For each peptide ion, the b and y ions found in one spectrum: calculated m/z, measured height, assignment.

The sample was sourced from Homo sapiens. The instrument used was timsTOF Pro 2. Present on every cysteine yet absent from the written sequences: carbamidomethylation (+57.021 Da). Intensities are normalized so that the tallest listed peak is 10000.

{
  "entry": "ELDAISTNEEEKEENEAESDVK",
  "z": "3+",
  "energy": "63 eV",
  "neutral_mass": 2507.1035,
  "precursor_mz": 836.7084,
  "m_z": [243.134,246.181,358.161,361.208,429.198,446.206,448.240,542.282,575.249,577.283,629.314,648.320,768.339,777.362,832.860,891.405,940.406,983.922,1020.448,1040.464,1075.982,1133.496,1149.491,1277.586,1406.628,1535.671,1778.756,1966.836],
  "relInt": [8496,9785,7095,5054,6772,3225,2473,9893,7417,5483,3872,9463,6021,968,4731,5376,8496,10000,8926,4517,6558,6343,5376,3010,1075,1398,2151,3225],
  "label": ["b2","y2","b3","y3","b4","y8++","y4","b5","y10++","y5","b6","y6","y13++","y7","y14++","y8","y16++","y17++","y9","y18++","y19++","y20++","y10","y11","y12","y13","y15","y17"]
}

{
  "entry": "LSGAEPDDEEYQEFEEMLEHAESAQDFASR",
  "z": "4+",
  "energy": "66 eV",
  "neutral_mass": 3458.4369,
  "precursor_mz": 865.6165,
  "m_z": [258.145,298.145,397.693,480.257,796.362,881.411,1043.416,1063.460,1081.491,1218.550],
  "relInt": [7021,6787,10000,6665,8931,1310,1071,8931,8691,6309],
  "label": ["b3","y5++","y7++","y4","y14++","y8","b10","y18++","y10","y11"]
}

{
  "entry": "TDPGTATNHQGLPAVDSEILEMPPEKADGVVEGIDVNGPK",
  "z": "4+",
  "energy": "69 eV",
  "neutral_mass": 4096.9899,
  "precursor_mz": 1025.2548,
  "m_z": [301.187,315.166,371.708,415.230,629.325,644.289,681.326,730.860,788.374,799.431,910.973,928.473,976.493,1027.542,1097.557,1193.555,1319.649,1361.644,1460.713,1791.814],
  "relInt": [6074,4580,7383,2242,3457,3926,8784,10000,4019,3926,6074,5796,5605,6821,5796,4954,6074,6821,2336,5605],
  "label": ["y3","y6++","y7++","y4","y6","b7","b14++","b15++","b16++","y8","y18++","y9","y19++","y10","y21++","b12","y25++","b14","b15","b18"]
}